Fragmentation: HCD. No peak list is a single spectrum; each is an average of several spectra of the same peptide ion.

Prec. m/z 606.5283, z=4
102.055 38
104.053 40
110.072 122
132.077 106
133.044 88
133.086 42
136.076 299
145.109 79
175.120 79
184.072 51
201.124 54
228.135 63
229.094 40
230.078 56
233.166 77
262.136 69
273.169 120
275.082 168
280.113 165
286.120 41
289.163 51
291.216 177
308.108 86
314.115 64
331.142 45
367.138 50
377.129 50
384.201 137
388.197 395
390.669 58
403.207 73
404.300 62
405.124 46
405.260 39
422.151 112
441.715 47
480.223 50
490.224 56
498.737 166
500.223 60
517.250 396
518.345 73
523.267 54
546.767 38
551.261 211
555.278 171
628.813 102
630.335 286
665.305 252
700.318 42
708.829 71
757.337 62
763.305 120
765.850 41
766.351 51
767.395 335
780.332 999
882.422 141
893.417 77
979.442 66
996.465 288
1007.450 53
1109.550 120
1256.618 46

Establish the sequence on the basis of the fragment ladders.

With m/z 606.5283 and charge 4+, the precursor has a neutral mass of 2422.084 Da.

The y ions, taken from the C-terminus, build up from water plus a proton (19.018):
y1 175.120: +156.102 = R
y2 289.163: +114.043 = N
y3 403.207: +114.044 = N
y4 517.250: +114.043 = N
y5 630.335: +113.085 = L/I
y6 767.395: +137.060 = H
y7 882.422: +115.027 = D
y8 996.465: +114.043 = N
y9 1109.550: +113.085 = L/I
y10 1256.618: +147.068 = F
Remaining mass between the last y ion and MH+: 1166.47 = an unresolved gap

b series, read from the N-terminus, starting from a proton (1.007):
b1 273.169: +272.162 = Q with the terminal +144.10
b2 388.197: +115.028 = D
b3 551.261: +163.064 = Y
b4 665.305: +114.044 = N
b5 780.332: +115.027 = D
b6 893.417: +113.085 = L/I

The complement of y 1256.618 lies 274.06 from b 893.417: an unresolved gap

Partial sequence: (itraq4)-QDYNDL[gap 274.06]FLNDHLNNNR. Read L as L or I.

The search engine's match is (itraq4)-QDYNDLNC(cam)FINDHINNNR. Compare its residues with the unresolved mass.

NC(cam) weighs 274.074, for the gap of 274.06.
The peptide's calculated mass is 2422.084 Da.

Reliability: 99%
Ion assignments:
110.072 H immonium
133.044 C(cam) immonium
136.076 Y immonium
145.109 tag ion
175.120 y1
228.135 internal LN
229.094 internal NN
230.078 internal ND
273.169 b1
275.082 internal NC(cam)
280.113 internal C(cam)F-CO
289.163 y2
308.108 internal C(cam)F
367.138 internal NDH
384.201 y6^2
388.197 b2
403.207 y3
422.151 internal NC(cam)F
441.715 y7^2
480.223 internal INDH
490.224 y8-NH3^2
498.737 y8^2
500.223 y4-NH3
517.250 y4
523.267 a3
546.767 y9-NH3^2
551.261 b3
555.278 y9^2
628.813 y10^2
630.335 y5
665.305 b4
700.318 y11-NH3^2
708.829 y11^2
757.337 y12-NH3^2
763.305 b5-NH3
765.850 y12^2
766.351 y12^2 13C
767.395 y6
780.332 b5
882.422 y7
893.417 b6
979.442 y8-NH3
996.465 y8
1109.550 y9
1256.618 y10